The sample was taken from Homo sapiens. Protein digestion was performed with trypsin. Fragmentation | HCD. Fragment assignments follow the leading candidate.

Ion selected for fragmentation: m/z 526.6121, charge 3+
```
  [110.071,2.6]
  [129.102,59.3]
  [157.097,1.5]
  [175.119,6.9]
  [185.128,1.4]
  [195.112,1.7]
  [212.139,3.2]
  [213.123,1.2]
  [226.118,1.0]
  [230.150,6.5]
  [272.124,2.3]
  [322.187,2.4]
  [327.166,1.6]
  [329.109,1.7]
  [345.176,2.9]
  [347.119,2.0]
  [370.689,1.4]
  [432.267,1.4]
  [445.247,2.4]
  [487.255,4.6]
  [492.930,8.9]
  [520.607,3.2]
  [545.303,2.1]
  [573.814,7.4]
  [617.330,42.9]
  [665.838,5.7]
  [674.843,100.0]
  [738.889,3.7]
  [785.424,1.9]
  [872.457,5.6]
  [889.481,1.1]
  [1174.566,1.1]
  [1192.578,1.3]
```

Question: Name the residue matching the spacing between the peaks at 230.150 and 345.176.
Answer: Gap 115.026: aspartate (D), residue mass 115.027.

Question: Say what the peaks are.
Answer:
y1 175.12
b2-H2O 212.14
b2-NH3 213.12
b2 230.15
b3-H2O 327.17
b3 345.18
internal DSGS 347.12
y3 432.27
y7^2 445.25
y13^3 492.93
parent-H2O^3 520.61
y9^2 545.30
y10^2 573.81
y11^2 617.33
y12-H2O^2 665.84
y12^2 674.84
y13^2 738.89
y6-NH3 785.42
y7-NH3 872.46
y7 889.48

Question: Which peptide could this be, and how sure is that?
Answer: {"TKDSGSISLQETRR": "99%"}